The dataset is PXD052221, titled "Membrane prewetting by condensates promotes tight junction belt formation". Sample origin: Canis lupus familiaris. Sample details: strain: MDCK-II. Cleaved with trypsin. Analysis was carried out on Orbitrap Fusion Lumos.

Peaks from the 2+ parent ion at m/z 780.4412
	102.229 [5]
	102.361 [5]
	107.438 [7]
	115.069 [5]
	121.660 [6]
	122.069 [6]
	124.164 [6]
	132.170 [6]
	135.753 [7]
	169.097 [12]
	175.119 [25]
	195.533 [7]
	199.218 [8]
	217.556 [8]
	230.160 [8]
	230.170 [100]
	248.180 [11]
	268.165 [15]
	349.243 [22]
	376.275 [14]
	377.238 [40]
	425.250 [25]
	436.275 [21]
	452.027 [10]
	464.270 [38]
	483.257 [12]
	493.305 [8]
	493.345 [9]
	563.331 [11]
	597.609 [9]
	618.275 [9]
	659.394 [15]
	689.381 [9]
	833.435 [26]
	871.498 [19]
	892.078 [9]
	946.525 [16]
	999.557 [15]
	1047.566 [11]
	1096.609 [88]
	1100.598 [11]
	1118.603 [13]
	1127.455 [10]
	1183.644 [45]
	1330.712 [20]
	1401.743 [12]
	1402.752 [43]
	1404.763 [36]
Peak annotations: y1 (175.12); y9 (871.50); y11 (999.56); y12 (1096.61); y13 (1183.64); b1 (377.24); b2 (464.27); b5 (689.38); b7 (833.44); b8 (946.53); b9 (1047.57); b10 (1118.60); y4-NH3 (425.25); b10-H2O (1100.60); a1 (349.24); a2 (436.28); int. AP (169.10); int. PAV (268.17); int. PGASGL (483.26); cleaved tag (230.17)
Proposed peptide: [+229.1629]-FSPGASGLTAPAVR - confident
Modified residues: a TMT 6/10/11-plex tag on the N-terminus | Molecular formula: C67[13C]4H115N18[15N]O20 | Theoretical neutral mass: 1558.8670 Da | Error: +0.5 ppm | Matched intensity: 65% | Bonds covered: 9 of 13 | Protein: Ephrin type-A receptor 1 (EPHA1, A0A8C0RI01)